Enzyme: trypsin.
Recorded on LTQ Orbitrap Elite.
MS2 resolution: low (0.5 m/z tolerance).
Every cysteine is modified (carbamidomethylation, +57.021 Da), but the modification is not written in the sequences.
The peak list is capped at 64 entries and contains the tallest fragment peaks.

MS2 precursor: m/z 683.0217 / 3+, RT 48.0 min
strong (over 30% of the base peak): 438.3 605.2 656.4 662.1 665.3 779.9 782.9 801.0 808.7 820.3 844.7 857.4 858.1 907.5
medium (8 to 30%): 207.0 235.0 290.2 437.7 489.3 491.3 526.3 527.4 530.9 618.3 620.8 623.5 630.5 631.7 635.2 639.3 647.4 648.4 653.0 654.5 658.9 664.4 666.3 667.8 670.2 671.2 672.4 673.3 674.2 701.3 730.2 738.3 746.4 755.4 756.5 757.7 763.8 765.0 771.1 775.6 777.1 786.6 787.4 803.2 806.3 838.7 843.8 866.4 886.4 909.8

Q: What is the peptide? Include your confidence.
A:
- SFVGKQFSANDKVYTVEK 99%

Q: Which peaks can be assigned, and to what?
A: 207.0 -> a2 | 235.0 -> b2 | 491.3 -> y8 2+ or a5 | 605.2 -> y16 3+ | 639.3 -> y5 | 647.4 -> b6 | 648.4 -> b6 isotope | 738.3 -> y6 | 765.0 -> y13 2+ | 786.6 -> b14 2+ | 857.4 -> y15 2+ | 866.4 -> y7 | 886.4 -> b16 2+ | 907.5 -> y16 2+

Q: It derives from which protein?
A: Phosphoglucomutase-1 (Pgm1, Q9D0F9), residues 453 to 470.

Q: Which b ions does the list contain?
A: b2, b6, b14 and b16.

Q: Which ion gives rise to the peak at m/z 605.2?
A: The signal at m/z 605.2 corresponds to y16 3+, namely the last 16 residues (VGKQFSANDKVYTVEK), charge 3+.

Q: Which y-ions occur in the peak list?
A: y5, y6, y7, y13, y15 and y16.